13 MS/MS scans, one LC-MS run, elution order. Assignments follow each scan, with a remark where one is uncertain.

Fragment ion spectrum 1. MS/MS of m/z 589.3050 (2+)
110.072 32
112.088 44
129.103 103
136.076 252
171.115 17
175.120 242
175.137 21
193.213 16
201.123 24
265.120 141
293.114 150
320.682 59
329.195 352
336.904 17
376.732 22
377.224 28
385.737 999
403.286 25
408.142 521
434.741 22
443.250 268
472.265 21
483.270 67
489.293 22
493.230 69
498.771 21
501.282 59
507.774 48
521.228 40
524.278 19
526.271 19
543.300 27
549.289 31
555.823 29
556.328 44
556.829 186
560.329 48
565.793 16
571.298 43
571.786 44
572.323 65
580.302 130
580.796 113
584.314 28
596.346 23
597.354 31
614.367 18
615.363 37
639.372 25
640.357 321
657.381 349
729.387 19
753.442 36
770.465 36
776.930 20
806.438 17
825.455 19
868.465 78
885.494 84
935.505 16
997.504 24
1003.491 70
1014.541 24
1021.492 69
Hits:
* YEDLPASARR (0.99)
Error: +5.7 ppm | Measured neutral mass: 1176.595 Da
Peak labels: y1 +R 175.12, y4 +SAR 489.29, y5 +A 560.33, y6 +P 657.38, y6++ 329.20, y7 +L 770.47, y7++ 385.74, y8 +D 885.49, y8++ 443.25, y9 +E 1014.54, y9++ 507.77, b2 +YE 293.11, b3 +D 408.14, b4 +L 521.23, b9 1003.49, y4-NH3 472.27, y5-NH3 543.30, y6-H2O 639.37, y6-NH3 640.36, y6-NH3++ 320.68, y7-NH3 753.44, y7-H2O++ 376.73, y7-NH3++ 377.22, y8-NH3 868.47, y8-NH3++ 434.74, y9-NH3 997.50, y9-H2O++ 498.77, a2 265.12, a4 493.23, precursor-H2O++ 580.30, precursor-NH3++ 580.80, int. PASAR 483.27, R-NH3 immonium 112.09, Y immonium 136.08

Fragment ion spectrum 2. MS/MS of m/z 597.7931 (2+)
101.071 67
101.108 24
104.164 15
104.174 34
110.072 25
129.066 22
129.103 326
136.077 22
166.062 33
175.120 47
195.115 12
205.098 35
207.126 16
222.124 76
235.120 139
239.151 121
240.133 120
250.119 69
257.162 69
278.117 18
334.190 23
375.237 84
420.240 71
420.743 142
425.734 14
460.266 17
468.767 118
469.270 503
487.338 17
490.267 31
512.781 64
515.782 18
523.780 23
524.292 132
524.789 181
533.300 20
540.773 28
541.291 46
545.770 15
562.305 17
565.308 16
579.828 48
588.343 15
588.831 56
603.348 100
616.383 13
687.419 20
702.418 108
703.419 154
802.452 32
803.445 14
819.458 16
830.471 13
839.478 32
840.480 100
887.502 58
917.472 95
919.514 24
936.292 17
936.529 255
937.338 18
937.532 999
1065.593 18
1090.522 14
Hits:
* NYDDAELAKR (0.90)
Error: +3.3 ppm | Measured neutral mass: 1193.572 Da
Peak labels: y1 +R 175.12, y4 +LAK 487.34, y5 +E 616.38, y6 +A 687.42, y7 +D 802.45, y8 +D 917.47, y9++ +Y 540.77, b2 +NY 278.12, a2 250.12, K immonium 101.11, Y immonium 136.08
Probably co-isolated: KQPHVIDISR/2 at m/z 596.84, with b2 257.16, y3 375.24, y4 490.27, y5 603.35, y6 702.42, y7 839.48, y8 936.53

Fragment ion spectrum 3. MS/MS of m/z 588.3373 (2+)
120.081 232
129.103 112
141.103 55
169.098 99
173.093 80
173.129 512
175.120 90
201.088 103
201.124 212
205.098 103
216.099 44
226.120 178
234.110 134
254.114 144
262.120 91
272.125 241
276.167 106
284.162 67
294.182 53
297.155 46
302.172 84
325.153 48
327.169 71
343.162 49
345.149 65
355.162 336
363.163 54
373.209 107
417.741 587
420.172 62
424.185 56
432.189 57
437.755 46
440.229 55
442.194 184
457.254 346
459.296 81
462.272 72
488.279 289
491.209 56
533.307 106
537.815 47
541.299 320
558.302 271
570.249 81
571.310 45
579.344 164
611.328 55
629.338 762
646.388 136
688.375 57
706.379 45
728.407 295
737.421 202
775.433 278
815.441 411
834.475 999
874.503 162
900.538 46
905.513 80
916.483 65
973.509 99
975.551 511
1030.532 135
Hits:
* TVTVELKETR (0.99)
Error: +3.7 ppm | Measured neutral mass: 1174.660 Da
Peak labels: y1 +R 175.12, y2 +T 276.17, y4 +KE 533.31, y5 +L 646.39, y6 +E 775.43, y7 +V 874.50, y7++ 437.76, y8 +T 975.55, y8++ 488.28, y9++ +V 537.82, b2 +TV 201.12, b3 +T 302.17, b3-H2O 284.16, a2 173.13
Probably co-isolated: FGGTSVATPQGR/2 at m/z 589.30, with b2 205.10, b3 262.12, y4 457.25, y5 558.30, y6 629.34, y7 728.41, y8 815.44, y9 916.48, y10 973.51, y11 1030.53

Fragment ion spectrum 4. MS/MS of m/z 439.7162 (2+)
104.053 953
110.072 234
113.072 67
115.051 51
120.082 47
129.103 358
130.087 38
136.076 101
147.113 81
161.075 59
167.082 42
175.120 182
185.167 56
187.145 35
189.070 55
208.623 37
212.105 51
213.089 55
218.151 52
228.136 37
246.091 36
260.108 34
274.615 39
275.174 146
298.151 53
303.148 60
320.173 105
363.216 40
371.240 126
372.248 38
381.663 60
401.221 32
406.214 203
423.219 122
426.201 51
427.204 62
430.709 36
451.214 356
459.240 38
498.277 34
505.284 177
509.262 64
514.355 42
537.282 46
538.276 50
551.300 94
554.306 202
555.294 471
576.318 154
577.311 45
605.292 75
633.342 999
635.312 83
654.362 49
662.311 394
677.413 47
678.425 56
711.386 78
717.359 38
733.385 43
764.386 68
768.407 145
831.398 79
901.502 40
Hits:
* GGMGAVMGAK (0.99)
Error: +3.2 ppm | Measured neutral mass: 877.418 Da
Peak labels: y1 +K 147.11, y2 +A 218.15, y3 +G 275.17, y4 +M 406.21, y5 +V 505.28, y6 +A 576.32, y7 +G 633.34, y8 +M 764.39, b2 +GG 115.05, b3 +M 246.09, y1-H2O 129.10, y1-NH3 130.09, precursor-H2O++ 430.71, int. GAV 228.14, int. MGA 260.11, M immonium 104.05

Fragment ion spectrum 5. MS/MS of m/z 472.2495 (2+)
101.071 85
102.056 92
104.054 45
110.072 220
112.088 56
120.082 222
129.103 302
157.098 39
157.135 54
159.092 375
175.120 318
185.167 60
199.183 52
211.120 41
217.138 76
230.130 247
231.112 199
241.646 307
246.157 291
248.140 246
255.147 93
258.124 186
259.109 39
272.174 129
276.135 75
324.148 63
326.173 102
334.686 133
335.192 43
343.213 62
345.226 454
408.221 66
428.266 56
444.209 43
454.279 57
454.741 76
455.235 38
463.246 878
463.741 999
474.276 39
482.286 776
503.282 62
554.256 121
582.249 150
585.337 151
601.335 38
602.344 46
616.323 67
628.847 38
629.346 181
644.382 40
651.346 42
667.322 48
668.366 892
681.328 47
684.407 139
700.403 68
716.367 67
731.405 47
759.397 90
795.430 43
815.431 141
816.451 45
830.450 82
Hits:
* QFWHVAR (0.99)
Error: +2.1 ppm | Measured neutral mass: 942.484 Da
Peak labels: y1 +R 175.12, y2 +A 246.16, y3 +V 345.23, y4 +H 482.29, y4++ 241.65, y5 +W 668.37, y5++ 334.69, y6 +F 815.43, y6++ 408.22, b2 +QF 276.14, y5-NH3++ 326.17, b2-H2O 258.12, b2-NH3 259.11, b3-H2O 444.21, b4-NH3 582.25, a1 101.07, a2 248.14, precursor-H2O++ 463.25, precursor-NH3++ 463.74, int. WH 324.15, H immonium 110.07, R-NH3 immonium 112.09, F immonium 120.08, W immonium 159.09

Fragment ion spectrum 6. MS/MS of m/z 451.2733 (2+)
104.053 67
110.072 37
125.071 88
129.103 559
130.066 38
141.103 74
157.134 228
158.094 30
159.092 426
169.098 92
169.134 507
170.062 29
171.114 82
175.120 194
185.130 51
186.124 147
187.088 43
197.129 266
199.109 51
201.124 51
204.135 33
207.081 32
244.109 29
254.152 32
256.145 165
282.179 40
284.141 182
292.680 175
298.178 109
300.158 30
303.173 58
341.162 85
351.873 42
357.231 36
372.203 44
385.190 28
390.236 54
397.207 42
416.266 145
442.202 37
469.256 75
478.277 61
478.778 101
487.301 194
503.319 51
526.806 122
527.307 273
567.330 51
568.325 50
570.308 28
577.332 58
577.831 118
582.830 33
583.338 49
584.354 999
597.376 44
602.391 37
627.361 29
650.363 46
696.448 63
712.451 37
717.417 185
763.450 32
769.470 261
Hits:
* AIDVISVGK (0.90)
Error: +4.4 ppm | Measured neutral mass: 900.532 Da
Peak labels: y2 +GK 204.14, y4 +SV 390.24, y5 +I 503.32, y6 +V 602.39, y7 +D 717.42, b2 +AI 185.13, b3 +D 300.16, y1-H2O 129.10, y2-H2O 186.12, a2 157.13

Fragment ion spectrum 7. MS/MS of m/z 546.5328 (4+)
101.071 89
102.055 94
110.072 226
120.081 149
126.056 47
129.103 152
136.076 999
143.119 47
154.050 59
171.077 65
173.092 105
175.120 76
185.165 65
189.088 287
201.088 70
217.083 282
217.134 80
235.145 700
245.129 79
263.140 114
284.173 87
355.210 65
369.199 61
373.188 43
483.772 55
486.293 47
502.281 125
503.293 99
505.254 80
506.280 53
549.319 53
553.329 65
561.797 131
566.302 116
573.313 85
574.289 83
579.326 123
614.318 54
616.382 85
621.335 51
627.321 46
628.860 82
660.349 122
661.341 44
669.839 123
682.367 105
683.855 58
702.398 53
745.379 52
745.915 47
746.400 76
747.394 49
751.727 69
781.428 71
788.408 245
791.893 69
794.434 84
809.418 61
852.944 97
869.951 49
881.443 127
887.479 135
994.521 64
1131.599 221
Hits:
* AEAEKISATDDASLVEALGHR (0.90)
Error: +7.1 ppm | Measured neutral mass: 2182.102 Da
Peak labels: y1 +R 175.12, y3 +GH 369.20, y5 +AL 553.33, y6 +E 682.37, y7 +V 781.43, b2 +AE 201.09, a2 173.09, E immonium 102.06, H immonium 110.07

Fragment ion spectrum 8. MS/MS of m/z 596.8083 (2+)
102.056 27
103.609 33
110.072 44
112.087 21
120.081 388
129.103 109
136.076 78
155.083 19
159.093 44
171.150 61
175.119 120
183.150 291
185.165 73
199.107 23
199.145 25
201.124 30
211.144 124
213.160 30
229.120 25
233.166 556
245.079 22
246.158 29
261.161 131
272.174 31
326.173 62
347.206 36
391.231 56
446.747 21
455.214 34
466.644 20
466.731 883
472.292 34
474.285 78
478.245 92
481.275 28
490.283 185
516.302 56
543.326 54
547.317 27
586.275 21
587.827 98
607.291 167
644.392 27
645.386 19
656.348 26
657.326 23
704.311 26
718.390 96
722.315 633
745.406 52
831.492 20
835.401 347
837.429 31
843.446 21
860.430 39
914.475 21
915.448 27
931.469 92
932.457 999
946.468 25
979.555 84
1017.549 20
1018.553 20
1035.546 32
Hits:
* FIPLDEMATR (0.99)
Error: +5.2 ppm | Measured neutral mass: 1191.602 Da
Peak labels: y1 +R 175.12, y3 +AT 347.21, y4 +M 478.25, y5 +E 607.29, y6 +D 722.32, y7 +L 835.40, y8 +P 932.46, y8++ 466.73, b2 +FI 261.16, y6-H2O 704.31, a2 233.17, int. IP-CO 183.15, int. LD-CO 201.12, int. IP 211.14, int. LD 229.12, int. DE 245.08, int. PLD 326.17, int. PLDE 455.21, E immonium 102.06, R-NH3 immonium 112.09, F immonium 120.08

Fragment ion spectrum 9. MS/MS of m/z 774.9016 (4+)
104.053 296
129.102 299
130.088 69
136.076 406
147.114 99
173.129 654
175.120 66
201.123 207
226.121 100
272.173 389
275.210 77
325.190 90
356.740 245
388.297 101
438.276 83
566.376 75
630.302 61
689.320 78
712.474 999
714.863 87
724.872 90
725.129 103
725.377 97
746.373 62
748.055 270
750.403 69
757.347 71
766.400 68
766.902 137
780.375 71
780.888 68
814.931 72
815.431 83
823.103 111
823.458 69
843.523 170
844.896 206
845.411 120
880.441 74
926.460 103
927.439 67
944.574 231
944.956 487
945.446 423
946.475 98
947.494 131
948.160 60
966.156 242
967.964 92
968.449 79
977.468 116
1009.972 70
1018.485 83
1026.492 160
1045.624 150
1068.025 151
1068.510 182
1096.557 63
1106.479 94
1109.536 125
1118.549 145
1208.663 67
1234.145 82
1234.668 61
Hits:
* SLGPFEPHRLHLDEMEYTTMPQVLKK (0.90)
Error: +6.5 ppm | Measured neutral mass: 3095.577 Da
Peak labels: y1 +K 147.11, y2 +K 275.21, y3 +L 388.30, y6 +PQV 712.47, y6++ 356.74, y7 +M 843.52, y8 +T 944.57, y9 +T 1045.62, y10 +Y 1208.66, y24+++ 966.16, y24++++ 724.87, b2 +SL 201.12, b13++ 750.40, b14++ +E 814.93, b15++ +M 880.44, b16++ +E 944.96, b16+++ 630.30, b17++ +Y 1026.49, y1-H2O 129.10, y1-NH3 130.09, b18-H2O++ 1068.03, b18-NH3++ 1068.51, b19-H2O++ 1118.55, a2 173.13, int. PQ 226.12, int. PQV 325.19, int. PQVL 438.28, M immonium 104.05, Y immonium 136.08, y24++++ isotope 725.13, y24++++ 2nd isotope 725.38, b14++ isotope 815.43

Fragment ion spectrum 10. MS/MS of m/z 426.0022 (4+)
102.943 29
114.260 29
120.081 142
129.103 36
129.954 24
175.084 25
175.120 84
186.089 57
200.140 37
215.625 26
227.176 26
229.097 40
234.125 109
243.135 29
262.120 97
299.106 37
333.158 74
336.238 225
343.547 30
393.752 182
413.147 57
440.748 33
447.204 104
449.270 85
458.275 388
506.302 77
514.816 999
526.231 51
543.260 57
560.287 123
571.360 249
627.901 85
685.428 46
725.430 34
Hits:
* NFANLLLEDVKIRR (0.99)
Error: +3.7 ppm | Measured neutral mass: 1699.980 Da
Peak labels: y1 +R 175.12, y5++ 336.24, y6++ +D 393.75, y7++ +E 458.28, y8++ +L 514.82, y8+++ 343.55, y9++ +L 571.36, y10++ +L 627.90, b2 +NF 262.12, b3 +A 333.16, b4 +N 447.20, b5 +L 560.29, y7-H2O++ 449.27, y8-NH3++ 506.30, b5-NH3 543.26, a2 234.13, int. AN 186.09, int. LL 227.18, int. LE 243.14, F immonium 120.08

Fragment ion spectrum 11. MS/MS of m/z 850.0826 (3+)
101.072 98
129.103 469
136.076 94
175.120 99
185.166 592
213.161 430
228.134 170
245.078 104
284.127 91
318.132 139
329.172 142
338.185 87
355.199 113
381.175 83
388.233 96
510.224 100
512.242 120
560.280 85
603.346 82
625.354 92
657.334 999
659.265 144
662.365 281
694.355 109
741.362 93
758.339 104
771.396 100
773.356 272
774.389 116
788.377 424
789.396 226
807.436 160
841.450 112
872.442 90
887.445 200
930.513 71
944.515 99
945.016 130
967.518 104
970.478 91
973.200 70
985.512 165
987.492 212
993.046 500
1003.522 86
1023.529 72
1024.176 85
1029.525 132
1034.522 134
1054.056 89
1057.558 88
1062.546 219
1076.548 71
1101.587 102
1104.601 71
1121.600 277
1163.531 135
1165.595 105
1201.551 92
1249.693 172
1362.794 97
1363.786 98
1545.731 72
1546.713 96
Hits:
* TTDVTGTITLPEGVEM(ox)VMPGDNVR (0.90)
Error: +2.5 ppm | Measured neutral mass: 2547.226 Da
Peak labels: y1 +R 175.12, y3 +NV 388.23, y5 +GD 560.28, y6 +P 657.33, y6++ 329.17, y7 +M 788.38, y8 +V 887.45, y10 +EM(ox) 1163.53, y14 1545.73, y14++ 773.36, y18++ 987.49, b3 +TTD 318.13, b8 789.40, b10 +TL 1003.52, y9-CH4SO 970.48, y14-CH4SO++ 741.36, b8-H2O 771.40, b9-H2O 872.44, b10-H2O 985.51, int. PEG 284.13, int. PEGVE 512.24

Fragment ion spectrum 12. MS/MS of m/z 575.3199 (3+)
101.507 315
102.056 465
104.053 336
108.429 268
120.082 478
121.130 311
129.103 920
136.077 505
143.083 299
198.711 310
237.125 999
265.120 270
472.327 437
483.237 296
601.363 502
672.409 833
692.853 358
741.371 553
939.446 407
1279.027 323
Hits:
* TYAFKAAGEIAEAILR (0.90)
Error: +4.3 ppm | Measured neutral mass: 1722.938 Da
Peak labels: y4 472.33, y5 +E 601.36, y6 +A 672.41, b2 +TY 265.12, a2 237.13, int. AA 143.08, E immonium 102.06, F immonium 120.08, Y immonium 136.08

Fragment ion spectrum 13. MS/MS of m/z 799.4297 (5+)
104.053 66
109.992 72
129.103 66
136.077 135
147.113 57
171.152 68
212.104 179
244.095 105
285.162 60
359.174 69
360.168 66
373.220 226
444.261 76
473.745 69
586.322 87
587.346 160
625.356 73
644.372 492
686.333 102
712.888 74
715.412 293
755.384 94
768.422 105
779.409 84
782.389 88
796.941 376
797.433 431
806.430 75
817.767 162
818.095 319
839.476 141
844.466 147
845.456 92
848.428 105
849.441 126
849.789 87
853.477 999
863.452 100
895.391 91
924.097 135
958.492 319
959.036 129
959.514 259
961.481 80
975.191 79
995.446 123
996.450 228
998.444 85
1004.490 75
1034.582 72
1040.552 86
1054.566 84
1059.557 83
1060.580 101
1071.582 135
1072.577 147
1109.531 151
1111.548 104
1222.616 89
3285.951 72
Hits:
* KFADILKNHPVTGQGLPNYGTNVLMNVINEAGTLPTR (0.60)
* other (0.40)
Measured neutral mass: 3992.112 Da
Peak labels: y3 +PTR 373.22, y5 +TL 587.35, y6 +G 644.37, y7 +A 715.41, y8 +E 844.47, y9 +N 958.49, y10 +I 1071.58, y23++ 1222.62, y10-NH3 1054.57, int. LMN 359.17, M immonium 104.05, Y immonium 136.08, y10 isotope 1072.58

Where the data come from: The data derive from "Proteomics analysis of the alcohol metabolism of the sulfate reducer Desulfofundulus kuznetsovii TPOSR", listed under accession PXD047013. The material is from Desulfofundulus sp. TPOSR. The sample: strain: TPOSR (DSM 110707); genome: GCF_011393055.1; material: cells; treatment: lactate (20 mM) as electron donor; time: mid-exponential phase. Peptides were generated by digestion with trypsin. Which instrument and fragmentation? Orbitrap Exploris 480 and HCD.